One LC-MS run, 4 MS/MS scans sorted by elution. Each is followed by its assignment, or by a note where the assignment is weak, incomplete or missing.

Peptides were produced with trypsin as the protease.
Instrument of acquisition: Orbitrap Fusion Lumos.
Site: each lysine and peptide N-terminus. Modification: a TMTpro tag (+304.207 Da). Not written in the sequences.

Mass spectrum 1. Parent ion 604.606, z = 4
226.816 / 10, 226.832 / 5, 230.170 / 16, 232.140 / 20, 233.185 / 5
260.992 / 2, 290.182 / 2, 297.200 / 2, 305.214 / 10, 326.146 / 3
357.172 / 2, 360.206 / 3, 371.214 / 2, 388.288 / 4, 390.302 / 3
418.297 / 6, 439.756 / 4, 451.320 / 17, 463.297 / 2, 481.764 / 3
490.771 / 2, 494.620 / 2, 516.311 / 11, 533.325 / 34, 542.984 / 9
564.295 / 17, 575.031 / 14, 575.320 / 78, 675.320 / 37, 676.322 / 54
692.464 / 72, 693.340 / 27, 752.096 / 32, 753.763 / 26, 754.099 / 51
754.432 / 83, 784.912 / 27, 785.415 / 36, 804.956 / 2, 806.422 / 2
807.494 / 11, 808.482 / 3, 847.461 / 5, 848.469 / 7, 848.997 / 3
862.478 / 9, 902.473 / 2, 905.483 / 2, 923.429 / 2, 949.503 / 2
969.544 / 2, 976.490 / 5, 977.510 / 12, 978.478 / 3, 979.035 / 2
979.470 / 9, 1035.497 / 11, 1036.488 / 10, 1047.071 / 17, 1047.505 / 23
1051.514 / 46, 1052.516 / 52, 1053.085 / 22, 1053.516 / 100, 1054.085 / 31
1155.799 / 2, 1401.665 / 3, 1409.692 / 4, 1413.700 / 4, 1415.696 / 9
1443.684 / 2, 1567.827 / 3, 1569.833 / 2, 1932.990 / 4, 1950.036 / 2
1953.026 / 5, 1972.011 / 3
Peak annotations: 451.320 y1 +K | 692.464 y4 +GAL | 807.494 y5 +N[Deamidated] | 575.031 y10^3+ | 564.295 b3 +GSD | 693.340 b4 +E | 806.422 b5 +L | 481.764 b6^2+ +R | 804.956 b9^2+ +DKV | 862.478 b10^2+ +N[Deamidated] | 575.320 b10^3+ | 675.320 b4-H2O | 305.214 intact tag
Assignment: GSDELRDKVN[Deamidated]GALK
Estimated probability: 0.99

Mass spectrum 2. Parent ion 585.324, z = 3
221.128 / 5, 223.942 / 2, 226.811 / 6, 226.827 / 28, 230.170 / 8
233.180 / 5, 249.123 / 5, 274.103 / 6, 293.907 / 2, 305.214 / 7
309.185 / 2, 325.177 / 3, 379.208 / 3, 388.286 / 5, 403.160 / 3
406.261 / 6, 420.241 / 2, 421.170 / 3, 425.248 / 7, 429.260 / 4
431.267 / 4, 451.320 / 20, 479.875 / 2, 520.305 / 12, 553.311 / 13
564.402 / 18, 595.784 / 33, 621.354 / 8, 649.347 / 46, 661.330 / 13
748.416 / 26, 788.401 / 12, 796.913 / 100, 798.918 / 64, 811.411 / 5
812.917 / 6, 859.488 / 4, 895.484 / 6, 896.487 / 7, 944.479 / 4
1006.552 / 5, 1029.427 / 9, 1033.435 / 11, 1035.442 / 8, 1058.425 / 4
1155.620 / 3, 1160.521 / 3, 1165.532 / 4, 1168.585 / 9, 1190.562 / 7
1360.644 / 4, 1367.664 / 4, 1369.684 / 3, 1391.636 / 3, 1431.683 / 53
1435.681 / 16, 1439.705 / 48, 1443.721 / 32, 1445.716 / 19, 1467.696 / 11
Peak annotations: 451.320 y1 +K | 564.402 y2 +I | 859.488 y5 +TGD[Cation:Na] | 1006.552 y6 +F | 553.311 y7^2+ +V | 406.261 b1 +T | 520.305 b2 +N | 649.347 b3 +E | 748.416 b4 +V | 895.484 b5 +F | 1190.562 b8 +TGD[Cation:Na] | 621.354 a3 | 305.214 intact tag
Assignment: TNEVFTGDIK and a sodium ion in place of a proton (+21.982 Da), position not fixed by the fragments
Estimated probability: 0.90

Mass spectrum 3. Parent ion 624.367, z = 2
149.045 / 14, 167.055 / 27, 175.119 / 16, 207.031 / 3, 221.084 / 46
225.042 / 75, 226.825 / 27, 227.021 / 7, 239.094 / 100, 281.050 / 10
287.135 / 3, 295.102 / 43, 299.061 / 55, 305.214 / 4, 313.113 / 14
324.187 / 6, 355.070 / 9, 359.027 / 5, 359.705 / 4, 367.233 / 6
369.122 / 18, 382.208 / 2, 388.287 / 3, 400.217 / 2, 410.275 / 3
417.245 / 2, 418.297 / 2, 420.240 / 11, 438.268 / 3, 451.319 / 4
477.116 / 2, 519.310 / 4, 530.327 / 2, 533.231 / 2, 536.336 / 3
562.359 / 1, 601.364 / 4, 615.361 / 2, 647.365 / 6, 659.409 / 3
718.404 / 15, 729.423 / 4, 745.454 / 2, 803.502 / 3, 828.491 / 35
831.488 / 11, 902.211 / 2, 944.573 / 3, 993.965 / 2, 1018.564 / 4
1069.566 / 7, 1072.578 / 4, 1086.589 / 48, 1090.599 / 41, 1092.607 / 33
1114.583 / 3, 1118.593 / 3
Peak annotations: 175.119 y1 +R | 417.245 y3 +LQ[Deamidated] | 530.327 y4 +L | 601.364 y5 +A | 729.423 y6 +Q | 828.491 y7 +V | 420.240 b1 +D | 519.310 b2 +V | 647.365 b3 +Q | 718.404 b4 +A | 831.488 b5 +L | 944.573 b6 +L | 287.135 y2-NH3 | 400.217 y3-NH3 | 615.361 precursor-H2O^2+ | 305.214 intact tag
Assignment: DVQALLQ[Deamidated]R
Estimated probability: 0.99

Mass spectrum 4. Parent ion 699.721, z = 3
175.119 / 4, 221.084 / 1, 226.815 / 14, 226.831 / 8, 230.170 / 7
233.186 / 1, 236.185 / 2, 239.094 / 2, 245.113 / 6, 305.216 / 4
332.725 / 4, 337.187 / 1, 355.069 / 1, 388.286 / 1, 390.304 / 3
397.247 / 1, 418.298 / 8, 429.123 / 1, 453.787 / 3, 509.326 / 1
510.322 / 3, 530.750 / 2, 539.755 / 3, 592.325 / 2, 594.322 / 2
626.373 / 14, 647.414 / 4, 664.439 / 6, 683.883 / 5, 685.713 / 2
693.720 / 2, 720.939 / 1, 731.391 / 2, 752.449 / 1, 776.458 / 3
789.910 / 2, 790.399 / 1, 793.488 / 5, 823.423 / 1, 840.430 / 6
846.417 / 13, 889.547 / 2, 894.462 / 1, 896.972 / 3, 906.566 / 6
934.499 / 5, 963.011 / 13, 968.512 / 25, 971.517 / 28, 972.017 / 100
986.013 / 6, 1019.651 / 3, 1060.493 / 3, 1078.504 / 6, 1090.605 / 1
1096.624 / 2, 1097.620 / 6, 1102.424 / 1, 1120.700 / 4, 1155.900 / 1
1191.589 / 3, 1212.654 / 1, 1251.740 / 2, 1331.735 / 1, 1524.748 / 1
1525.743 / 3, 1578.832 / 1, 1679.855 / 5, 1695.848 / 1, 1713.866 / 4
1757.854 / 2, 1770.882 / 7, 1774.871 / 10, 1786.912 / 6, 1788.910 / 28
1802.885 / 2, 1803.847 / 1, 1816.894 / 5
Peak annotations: 175.119 y1 +R | 664.439 y3 +GK | 332.725 y3^2+ | 793.488 y4 +E | 397.247 y4^2+ | 906.566 y5 +I | 453.787 y5^2+ | 1019.651 y6 +I | 1120.700 y7 +T | 1251.740 y8 +M | 626.373 y8^2+ | 683.883 y9^2+ +D | 789.910 y11^2+ +D[Dehydrated]D | 1679.855 y12 +T | 840.430 y12^2+ | 418.298 b1 +L | 731.391 b4 +TD[Dehydrated]D | 846.417 b5 +D | 1078.504 b7 +MT | 1191.589 b8 +I | 647.414 y3-NH3 | 776.458 y4-NH3 | 889.547 y5-NH3 | 1060.493 b7-H2O | 390.304 a1 | 693.720 precursor-H2O^3+ | 429.123 internal TD[Dehydrated]DD | 305.216 intact tag
Assignment: LTD[Dehydrated]DDMTIIEGKR
Estimated probability: 0.40
Next best: LTDD[Dehydrated]DMTIIEGKR [0.40]; another sequence or form [0.20]
The site of the modification is ambiguous.